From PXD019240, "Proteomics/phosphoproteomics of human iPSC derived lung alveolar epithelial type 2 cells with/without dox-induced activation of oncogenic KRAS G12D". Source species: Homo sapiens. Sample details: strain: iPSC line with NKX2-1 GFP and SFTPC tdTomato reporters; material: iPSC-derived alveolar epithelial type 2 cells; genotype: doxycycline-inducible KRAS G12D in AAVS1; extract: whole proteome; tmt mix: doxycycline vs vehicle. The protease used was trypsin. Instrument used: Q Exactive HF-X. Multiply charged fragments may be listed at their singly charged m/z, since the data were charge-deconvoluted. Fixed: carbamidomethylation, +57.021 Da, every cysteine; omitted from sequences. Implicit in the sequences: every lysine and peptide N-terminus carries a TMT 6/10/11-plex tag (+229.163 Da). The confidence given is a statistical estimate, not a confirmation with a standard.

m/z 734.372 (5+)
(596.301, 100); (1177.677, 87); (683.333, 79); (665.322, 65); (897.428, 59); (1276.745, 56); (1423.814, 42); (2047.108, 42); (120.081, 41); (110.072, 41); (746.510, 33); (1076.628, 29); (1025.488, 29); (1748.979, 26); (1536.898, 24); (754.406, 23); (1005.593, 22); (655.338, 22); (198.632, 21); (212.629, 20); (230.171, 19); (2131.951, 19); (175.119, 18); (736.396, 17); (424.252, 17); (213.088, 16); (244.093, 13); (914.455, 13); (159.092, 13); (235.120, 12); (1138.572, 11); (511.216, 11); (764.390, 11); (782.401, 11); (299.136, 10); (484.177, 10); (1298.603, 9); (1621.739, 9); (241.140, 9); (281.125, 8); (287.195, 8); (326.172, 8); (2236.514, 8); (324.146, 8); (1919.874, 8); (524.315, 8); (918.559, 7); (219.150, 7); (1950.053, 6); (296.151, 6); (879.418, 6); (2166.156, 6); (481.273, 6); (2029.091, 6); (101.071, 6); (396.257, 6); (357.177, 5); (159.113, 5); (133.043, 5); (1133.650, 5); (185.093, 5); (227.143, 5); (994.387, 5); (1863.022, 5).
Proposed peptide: GHGDSVDQLCWHPSNPDLFVTASGDKTIR (prob. 0.99)
Protein's organism: Homo sapiens
Peak annotations:
imm. Q	101.071
imm. H	110.072
imm. F	120.081
imm. C(cam)	133.043
imm. W	159.092
y1	175.119
internal PS	185.093
b2^2+	212.629
internal PD	213.088
tag ion	230.171
internal HP	235.120
b3^2+	241.140
internal DQ	244.093
internal PSN-H2O	281.125
b1	287.195
internal WH-CO	296.151
internal PSN	299.136
internal WH	324.146
internal PDL	326.172
internal DQL	357.177
a2	396.257
b2	424.252
b3	481.273
internal CWH	484.177
internal PSNPD	511.216
b4	596.301
a5	655.338
b5-H2O	665.322
b5	683.333
y4	746.510
a6	754.406
b6-H2O	764.390
b6	782.401
b7-H2O	879.418
b7	897.428
y6	918.559
y7	1005.593
b8	1025.488
y8	1076.628
b9	1138.572
y9	1177.677
y10	1276.745
b10	1298.603
y11	1423.814
y12	1536.898
b12	1621.739
y14	1748.979
y15	1863.022
b15	1919.874
y16	1950.053
y17-H2O	2029.091
y17	2047.108
b17	2131.951
y18-H2O	2166.156